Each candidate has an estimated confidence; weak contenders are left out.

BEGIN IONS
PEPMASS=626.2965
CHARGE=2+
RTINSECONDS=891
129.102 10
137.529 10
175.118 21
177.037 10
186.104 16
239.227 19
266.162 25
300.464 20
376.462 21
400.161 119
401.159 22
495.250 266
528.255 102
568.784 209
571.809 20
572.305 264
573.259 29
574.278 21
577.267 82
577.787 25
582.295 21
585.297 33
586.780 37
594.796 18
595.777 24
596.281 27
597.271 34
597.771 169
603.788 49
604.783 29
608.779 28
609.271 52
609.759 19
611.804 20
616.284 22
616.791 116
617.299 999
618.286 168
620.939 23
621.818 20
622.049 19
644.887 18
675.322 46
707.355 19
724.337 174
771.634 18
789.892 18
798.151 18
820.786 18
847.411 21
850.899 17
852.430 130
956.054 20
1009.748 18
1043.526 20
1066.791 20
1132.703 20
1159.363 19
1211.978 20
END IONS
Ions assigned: 175.118: y(1); 577.267: y(5); 724.337: y(6); 852.430: y(7); 495.250: y(8)^2; 568.784: y(9)^2; 400.161: b(3); 528.255: b(4); 675.322: b(5); 266.162: HK internal
Call: DFHKFSNSNR (99%)
Modifications: none
Cleavages seen: 6 of 9
Measured neutral mass: 1250.578 Da
Order taken from the database: S6-N9

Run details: Experimental condition: run type: standard. The experiment used HCD for fragmentation. The peptides are synthetic standards.